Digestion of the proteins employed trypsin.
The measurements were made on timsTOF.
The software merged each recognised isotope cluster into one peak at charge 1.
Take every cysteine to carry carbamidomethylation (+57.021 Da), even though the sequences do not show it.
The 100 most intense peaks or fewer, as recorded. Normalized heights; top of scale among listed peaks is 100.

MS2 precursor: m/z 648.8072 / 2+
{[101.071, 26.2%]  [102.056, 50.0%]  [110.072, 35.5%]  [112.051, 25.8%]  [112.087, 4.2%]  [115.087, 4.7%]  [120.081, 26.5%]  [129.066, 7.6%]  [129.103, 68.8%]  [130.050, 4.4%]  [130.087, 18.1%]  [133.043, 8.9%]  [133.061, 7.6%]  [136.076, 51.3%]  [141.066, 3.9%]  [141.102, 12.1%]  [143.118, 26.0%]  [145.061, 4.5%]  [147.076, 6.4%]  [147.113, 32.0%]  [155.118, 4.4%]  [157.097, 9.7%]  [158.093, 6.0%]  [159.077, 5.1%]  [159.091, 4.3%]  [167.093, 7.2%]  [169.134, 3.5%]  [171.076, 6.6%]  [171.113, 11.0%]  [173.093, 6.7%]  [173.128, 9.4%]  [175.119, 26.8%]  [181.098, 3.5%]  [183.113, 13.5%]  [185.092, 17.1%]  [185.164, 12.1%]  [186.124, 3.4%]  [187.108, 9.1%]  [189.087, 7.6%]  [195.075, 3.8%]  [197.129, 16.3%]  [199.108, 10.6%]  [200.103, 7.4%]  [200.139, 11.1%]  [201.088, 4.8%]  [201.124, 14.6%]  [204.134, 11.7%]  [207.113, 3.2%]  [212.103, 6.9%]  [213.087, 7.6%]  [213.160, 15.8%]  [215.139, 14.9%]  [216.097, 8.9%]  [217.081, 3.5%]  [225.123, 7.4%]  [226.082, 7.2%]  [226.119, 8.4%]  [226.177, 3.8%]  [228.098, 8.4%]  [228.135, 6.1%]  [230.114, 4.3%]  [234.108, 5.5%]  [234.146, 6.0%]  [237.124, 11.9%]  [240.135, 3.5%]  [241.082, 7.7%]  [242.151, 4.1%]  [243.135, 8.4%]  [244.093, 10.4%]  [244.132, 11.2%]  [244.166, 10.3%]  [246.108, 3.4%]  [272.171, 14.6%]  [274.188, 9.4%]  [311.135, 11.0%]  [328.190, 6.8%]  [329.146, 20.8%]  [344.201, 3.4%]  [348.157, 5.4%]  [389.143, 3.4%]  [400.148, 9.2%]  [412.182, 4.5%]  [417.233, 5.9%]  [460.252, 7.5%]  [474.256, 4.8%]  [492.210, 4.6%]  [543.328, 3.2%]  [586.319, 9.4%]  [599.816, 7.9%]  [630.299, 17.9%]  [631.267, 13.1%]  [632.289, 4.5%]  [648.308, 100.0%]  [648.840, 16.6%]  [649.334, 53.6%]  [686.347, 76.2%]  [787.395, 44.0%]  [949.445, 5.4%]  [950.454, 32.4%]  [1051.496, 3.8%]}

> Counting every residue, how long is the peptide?
Length: 12 residues.

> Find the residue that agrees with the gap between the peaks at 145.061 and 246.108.
Subtraction gives 101.047, which matches the residue mass of threonine (T) (101.048).

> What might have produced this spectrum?
SGTTYTPEGEVR - 99%

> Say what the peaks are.
y6 (686.35), imm Y (136.08), imm E (102.06), y7 (787.40), y8 (950.45), y1 (175.12), b4-H2O (329.15), y2 (274.19), b3-H2O (228.10), y4 (460.25), y1-NH3 (158.09), b5-H2O (492.21), b2 (145.06), imm R-NH3 (112.09), y9 (1051.50), b3 (246.11)

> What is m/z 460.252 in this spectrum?
What appears at m/z 460.252 is y4, namely the last 4 residues (GEVR), charge 1+.

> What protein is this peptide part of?
Sarcoplasmic/endoplasmic reticulum calcium ATPase 3 (Atp2a3, Q64518), residues 385 to 396.

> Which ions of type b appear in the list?
b2 and b3.

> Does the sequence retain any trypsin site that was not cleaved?
It has none.